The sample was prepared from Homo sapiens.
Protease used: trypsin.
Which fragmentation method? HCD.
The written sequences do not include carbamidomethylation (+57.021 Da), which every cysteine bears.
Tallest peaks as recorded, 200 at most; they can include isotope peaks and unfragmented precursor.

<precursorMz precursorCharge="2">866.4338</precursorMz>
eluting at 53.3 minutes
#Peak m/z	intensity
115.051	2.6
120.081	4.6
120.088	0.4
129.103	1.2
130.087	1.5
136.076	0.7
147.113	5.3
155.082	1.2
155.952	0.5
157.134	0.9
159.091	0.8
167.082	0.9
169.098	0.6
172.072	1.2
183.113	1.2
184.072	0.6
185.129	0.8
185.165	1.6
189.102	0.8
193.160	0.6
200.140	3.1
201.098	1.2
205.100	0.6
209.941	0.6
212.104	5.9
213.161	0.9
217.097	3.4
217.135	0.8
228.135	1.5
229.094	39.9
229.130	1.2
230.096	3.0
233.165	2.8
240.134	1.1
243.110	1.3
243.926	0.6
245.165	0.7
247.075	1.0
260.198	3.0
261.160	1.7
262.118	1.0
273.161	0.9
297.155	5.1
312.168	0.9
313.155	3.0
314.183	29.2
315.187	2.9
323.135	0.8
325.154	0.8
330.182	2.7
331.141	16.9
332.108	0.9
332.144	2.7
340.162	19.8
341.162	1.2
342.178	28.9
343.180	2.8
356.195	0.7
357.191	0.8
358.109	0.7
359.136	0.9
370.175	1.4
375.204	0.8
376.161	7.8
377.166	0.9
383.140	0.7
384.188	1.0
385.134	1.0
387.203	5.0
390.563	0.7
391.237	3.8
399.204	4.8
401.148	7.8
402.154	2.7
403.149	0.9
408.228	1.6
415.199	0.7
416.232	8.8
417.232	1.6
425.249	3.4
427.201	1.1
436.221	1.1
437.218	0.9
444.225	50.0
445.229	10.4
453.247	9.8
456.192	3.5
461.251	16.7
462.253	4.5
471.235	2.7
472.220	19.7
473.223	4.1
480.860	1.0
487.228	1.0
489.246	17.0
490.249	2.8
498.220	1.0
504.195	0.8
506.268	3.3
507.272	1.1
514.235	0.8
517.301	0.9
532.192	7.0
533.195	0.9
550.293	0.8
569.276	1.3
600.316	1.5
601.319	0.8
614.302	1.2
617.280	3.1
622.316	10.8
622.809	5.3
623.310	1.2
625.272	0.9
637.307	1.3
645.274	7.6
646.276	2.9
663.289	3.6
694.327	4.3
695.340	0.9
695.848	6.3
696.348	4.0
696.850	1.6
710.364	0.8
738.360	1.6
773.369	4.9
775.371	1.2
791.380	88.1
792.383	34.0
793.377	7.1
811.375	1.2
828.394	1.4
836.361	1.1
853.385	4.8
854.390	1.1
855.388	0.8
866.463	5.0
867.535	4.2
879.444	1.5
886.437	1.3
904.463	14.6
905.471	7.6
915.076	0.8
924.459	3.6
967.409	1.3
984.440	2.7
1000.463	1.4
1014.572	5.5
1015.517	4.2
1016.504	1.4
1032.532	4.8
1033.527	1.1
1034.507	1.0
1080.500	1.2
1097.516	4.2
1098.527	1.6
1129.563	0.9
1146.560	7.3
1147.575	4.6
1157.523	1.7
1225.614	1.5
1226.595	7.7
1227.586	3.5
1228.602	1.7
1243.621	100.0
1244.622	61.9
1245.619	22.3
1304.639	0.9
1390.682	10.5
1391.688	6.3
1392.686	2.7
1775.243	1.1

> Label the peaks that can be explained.
mz,ion
1243.621,y11
791.380,y7
1244.622,y11 13C
444.225,y8-NH3 2+
229.094,b3
792.383,y7 13C
314.183,a4
342.178,b4
1245.619,y11 13C2
340.162,int. PNQ
472.220,b5-NH3
489.246,b5
461.251,a5
904.463,y8
622.316,y11 2+
1390.682,y12
453.247,int. PNQL
401.148,int. PGMD
1226.595,b12
645.274,int. PGMDMI
905.471,y8 13C
1146.560,y10
532.192,int. PGMDM
1391.688,y12 13C
695.848,y12 2+
212.104,int. PN
147.113,y1
773.369,y7-H2O
399.204,int. LPGM
1032.532,y9
120.081,F immonium
462.253,a5 13C
694.327,y6
473.223,b5-NH3 13C
696.348,y12 2+ 13C
391.237,y3
924.459,b9-NH3
506.268,y4
200.140,int. NL-CO
260.198,y2
230.096,b3 13C
315.187,a4 13C
646.276,int. PGMDMI 13C
490.249,b5 13C
233.165,int. LF-CO
343.180,b4 13C
471.235,b5-H2O
402.154,int. PGMD 13C
1392.686,y12 13C2
115.051,b2
261.160,int. LF
696.850,y12 2+ 13C2
1225.614,y11-H2O
130.087,y1-NH3
228.135,int. NL
828.394,b8
569.276,b6-NH3
637.307,y5
243.110,int. NQ
341.162,int. PNQ 13C
811.375,b8-NH3
172.072,int. GN
155.082,int. PG
201.098,a3
129.103,y1-H2O
1033.527,y9 13C
507.272,y4 13C
487.228,int. FPNQ
247.075,int. MD
533.195,int. PGMDM 13C
325.154,b4-NH3
375.204,int. NLF
356.195,int. NQL

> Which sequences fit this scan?
GGNLFPNQLPGMDMIK (high)